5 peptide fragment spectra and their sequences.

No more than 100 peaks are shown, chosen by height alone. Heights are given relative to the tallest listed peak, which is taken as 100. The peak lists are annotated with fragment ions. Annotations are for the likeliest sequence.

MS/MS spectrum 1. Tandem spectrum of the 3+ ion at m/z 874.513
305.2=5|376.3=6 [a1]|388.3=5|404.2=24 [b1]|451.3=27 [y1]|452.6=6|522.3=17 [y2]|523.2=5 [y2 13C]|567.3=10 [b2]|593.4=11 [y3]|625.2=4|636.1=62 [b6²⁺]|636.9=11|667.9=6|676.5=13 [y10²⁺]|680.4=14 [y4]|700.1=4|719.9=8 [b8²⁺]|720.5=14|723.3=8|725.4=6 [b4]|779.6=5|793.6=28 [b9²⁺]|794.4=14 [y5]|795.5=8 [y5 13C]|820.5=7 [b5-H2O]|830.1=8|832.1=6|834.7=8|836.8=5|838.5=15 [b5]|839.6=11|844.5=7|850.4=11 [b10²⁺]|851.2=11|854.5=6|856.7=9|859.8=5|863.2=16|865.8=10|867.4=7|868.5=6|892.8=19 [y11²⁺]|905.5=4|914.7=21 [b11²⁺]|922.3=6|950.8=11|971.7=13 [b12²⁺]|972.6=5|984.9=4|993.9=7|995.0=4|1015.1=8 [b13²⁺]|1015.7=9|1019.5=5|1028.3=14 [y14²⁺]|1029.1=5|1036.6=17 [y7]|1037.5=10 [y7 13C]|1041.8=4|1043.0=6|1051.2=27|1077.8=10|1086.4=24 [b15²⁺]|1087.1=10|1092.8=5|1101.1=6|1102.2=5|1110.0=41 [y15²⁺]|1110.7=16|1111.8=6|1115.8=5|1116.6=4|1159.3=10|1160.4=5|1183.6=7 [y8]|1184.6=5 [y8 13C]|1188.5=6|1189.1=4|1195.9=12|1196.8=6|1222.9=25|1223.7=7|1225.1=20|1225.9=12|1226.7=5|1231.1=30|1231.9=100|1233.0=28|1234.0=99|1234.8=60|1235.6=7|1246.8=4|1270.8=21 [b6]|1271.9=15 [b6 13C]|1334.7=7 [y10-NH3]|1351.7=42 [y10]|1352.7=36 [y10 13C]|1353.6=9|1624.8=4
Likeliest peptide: [TMTpro]-VYGTIK[TMTpro]PAFNQNSAAK[TMTpro]
Confidence in the match: confident
Runners-up: none close
Backbone bonds with an ion: 13 of 15 | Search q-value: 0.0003 | Protein: SH3 and multiple ankyrin repeat domains protein 2 (SHANK2, Q9UPX8) | Protein positions: 916-931

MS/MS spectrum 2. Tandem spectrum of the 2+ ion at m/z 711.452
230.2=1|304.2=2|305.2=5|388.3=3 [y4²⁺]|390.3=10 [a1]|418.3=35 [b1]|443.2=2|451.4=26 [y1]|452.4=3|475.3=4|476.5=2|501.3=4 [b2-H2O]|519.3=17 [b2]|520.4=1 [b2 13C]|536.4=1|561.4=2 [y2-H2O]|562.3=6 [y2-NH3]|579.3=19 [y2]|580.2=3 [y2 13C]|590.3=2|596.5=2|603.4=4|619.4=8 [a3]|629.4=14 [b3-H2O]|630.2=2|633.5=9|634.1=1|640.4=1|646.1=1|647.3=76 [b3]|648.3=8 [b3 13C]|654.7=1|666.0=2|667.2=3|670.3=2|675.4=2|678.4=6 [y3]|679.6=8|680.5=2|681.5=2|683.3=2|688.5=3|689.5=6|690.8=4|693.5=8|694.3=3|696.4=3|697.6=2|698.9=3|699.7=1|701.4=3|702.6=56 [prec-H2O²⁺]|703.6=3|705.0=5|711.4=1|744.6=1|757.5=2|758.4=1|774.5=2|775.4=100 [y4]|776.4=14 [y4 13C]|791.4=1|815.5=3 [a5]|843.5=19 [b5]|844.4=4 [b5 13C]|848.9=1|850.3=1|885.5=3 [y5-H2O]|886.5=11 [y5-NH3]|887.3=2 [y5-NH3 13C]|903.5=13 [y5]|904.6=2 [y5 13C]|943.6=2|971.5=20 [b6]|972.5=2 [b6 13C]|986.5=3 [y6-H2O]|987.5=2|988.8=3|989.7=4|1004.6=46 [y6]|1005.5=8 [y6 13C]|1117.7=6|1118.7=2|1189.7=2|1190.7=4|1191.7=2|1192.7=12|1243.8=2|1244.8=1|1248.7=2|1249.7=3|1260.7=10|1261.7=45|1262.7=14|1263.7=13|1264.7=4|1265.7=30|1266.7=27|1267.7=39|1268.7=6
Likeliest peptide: [TMTpro]-LTQPVQK[TMTpro]
Confidence in the match: confident
Runners-up: none close
Backbone bonds with an ion: 6 of 6 | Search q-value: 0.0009 | Protein: Isoform 3 of Formin-1 (FMN1, Q68DA7-3) | Protein positions: 310-316

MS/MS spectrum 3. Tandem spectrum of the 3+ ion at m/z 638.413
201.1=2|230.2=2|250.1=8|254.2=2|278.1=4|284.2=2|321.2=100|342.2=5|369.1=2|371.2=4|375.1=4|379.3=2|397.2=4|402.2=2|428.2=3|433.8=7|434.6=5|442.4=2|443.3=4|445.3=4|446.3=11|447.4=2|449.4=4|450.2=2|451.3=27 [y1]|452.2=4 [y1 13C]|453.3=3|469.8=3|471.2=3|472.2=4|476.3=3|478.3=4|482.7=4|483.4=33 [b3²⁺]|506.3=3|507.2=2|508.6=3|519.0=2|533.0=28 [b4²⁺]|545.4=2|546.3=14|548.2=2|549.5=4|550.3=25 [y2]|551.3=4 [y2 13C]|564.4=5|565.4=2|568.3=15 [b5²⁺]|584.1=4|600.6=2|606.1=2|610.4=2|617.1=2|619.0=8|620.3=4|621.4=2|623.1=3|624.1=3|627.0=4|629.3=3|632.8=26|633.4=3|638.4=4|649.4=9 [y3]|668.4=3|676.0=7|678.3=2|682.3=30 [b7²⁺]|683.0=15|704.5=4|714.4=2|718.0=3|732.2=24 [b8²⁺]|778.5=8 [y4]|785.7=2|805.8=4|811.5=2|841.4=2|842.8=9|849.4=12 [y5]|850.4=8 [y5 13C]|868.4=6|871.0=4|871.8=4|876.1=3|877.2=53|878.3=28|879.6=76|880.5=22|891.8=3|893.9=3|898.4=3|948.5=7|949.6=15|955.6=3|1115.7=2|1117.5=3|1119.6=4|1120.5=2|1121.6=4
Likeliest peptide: [TMTpro]-K[TMTpro]EVVAEVVK[TMTpro]
Confidence in the match: confident
Runners-up: none close
Backbone bonds with an ion: 6 of 8 | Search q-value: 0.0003 | Protein: H/ACA ribonucleoprotein complex subunit DKC1 (DKC1, O60832) | Protein positions: 425-433

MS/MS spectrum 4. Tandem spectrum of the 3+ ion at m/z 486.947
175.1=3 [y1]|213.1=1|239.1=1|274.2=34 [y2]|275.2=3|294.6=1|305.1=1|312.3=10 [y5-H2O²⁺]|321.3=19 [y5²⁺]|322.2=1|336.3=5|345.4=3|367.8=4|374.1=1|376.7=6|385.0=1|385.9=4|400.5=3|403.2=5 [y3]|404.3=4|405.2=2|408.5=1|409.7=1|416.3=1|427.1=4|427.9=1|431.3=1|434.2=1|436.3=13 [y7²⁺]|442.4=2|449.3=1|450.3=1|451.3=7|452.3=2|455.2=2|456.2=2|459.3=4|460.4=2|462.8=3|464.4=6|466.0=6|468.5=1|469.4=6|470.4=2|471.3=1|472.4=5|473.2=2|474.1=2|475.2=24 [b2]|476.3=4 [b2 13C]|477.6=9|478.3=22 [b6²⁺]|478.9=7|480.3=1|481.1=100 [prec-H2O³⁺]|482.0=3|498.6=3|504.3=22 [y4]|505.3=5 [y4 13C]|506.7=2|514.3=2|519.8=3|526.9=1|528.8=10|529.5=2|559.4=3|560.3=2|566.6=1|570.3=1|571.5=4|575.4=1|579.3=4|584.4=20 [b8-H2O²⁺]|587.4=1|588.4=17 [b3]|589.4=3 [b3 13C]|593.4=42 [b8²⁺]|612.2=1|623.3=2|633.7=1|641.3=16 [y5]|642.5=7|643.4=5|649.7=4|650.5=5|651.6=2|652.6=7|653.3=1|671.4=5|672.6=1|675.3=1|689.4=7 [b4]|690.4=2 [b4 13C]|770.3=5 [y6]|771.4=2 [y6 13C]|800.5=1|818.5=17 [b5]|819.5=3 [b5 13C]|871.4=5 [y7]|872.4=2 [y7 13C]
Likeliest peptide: [TMTpro]-VAITEHTEVR
Confidence in the match: confident
Runners-up: none close
Backbone bonds with an ion: 8 of 9 | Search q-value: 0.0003 | Protein: Abnormal spindle-like microcephaly-associated protein (ASPM, Q8IZT6) | Protein positions: 588-597

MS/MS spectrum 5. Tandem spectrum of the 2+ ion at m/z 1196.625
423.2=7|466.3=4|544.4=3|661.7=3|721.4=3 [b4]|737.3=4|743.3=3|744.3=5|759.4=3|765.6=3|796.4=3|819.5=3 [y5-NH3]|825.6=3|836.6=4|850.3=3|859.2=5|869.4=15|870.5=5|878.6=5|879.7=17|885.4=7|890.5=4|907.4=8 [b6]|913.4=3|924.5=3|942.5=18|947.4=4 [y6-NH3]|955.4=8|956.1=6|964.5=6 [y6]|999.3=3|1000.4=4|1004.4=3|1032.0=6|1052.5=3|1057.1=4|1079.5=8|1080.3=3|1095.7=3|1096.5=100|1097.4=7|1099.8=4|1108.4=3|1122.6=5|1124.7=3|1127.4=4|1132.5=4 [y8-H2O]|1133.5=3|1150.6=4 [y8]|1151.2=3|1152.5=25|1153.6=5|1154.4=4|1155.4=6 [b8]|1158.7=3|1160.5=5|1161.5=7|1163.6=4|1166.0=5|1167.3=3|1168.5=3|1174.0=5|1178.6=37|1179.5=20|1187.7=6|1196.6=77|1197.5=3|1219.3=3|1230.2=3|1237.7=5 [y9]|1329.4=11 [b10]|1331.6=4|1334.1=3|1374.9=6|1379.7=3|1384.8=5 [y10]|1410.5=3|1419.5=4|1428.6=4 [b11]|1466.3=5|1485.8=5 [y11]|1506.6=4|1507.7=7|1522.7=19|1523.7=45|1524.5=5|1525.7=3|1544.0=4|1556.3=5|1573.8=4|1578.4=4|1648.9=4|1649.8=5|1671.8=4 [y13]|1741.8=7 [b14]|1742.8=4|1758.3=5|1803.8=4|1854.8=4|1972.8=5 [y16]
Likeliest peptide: [TMTpro]-DTEAGETFSSVQANLSK[TMTpro]
Confidence in the match: probable
Runners-up: none close
Backbone bonds with an ion: 9 of 16 | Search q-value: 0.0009 | Protein: Replication factor C subunit 1 (RFC1, P35251) | Protein positions: 244-260

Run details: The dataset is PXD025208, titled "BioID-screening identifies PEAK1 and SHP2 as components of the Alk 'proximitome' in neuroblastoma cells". The material is from Homo sapiens. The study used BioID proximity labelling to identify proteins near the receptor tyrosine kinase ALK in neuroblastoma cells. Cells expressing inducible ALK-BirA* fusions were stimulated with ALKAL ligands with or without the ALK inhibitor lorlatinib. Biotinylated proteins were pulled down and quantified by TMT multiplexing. Streptavidin pull-down of biotinylated proteins, on-bead LysC/trypsin digestion, TMTpro 16-plex labelling, high-pH reversed-phase fractionation into 5 fractions; nanoLC C18 on Orbitrap Fusion Lumos, SPS-MS3 reporter quantitation. The sample: strain: neuroblastoma cell line expressing inducible ALK-BirA*; material: cells; extract: streptavidin pull-down of biotinylated proteins. Digestion of the proteins employed trypsin. The instrument was Orbitrap Fusion Lumos, and the fragmentation method was CID. Fragment m/z values are accurate only to about 0.5.